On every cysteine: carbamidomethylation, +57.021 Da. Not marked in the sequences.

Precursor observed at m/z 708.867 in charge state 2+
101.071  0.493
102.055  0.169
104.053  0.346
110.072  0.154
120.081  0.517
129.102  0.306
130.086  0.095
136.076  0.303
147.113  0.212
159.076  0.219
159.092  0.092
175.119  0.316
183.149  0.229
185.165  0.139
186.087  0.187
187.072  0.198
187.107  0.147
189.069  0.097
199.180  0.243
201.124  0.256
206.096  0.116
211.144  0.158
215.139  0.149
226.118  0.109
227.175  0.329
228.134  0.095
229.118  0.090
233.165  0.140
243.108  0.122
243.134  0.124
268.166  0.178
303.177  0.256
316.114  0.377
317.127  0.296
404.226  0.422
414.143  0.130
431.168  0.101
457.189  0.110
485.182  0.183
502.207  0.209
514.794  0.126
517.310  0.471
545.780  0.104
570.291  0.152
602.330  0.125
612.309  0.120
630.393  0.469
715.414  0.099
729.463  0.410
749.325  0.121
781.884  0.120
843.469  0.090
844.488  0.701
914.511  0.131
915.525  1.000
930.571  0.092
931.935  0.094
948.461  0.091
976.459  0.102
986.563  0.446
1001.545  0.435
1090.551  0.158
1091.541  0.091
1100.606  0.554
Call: MGQNAADVILGTAR
ID confidence: confident, 99%
Other candidates: none close
PTMs: none; Elemental formula: C58H101N19O20S; Calculated monoisotopic mass: 1415.7191 Da; Explained intensity: 54%; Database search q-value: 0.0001; Taxon: Giardia intestinalis; Observed mass: 1415.719 Da
Peak labels: {"101.071": "immonium Q", "104.053": "immonium M", "159.076": "internal GT", "175.119": "y(1)+", "186.087": "internal GQ", "187.072": "internal AD", "189.069": "b(2)+", "199.180": "internal IL-CO", "227.175": "internal IL", "243.108": "internal QN", "317.127": "b(3)+", "404.226": "y(4)+", "414.143": "b(4)-NH3+", "431.168": "b(4)+", "485.182": "b(5)-NH3+", "502.207": "b(5)+", "517.310": "y(5)+", "630.393": "y(6)+", "729.463": "y(7)+", "844.488": "y(8)+", "915.525": "y(9)+", "986.563": "y(10)+", "1100.606": "y(11)+"}

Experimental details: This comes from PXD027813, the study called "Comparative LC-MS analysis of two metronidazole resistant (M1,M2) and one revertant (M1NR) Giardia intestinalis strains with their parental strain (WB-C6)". Biological source: Giardia lamblia ATCC 50803. The sample: material: trophozoite cells; medium: TYI-S-33; strain: WB-C6; genotype: parental, metronidazole sensitive. Digested with trypsin. The fragmentation method was HCD, and the measurements were made on Q Exactive Plus.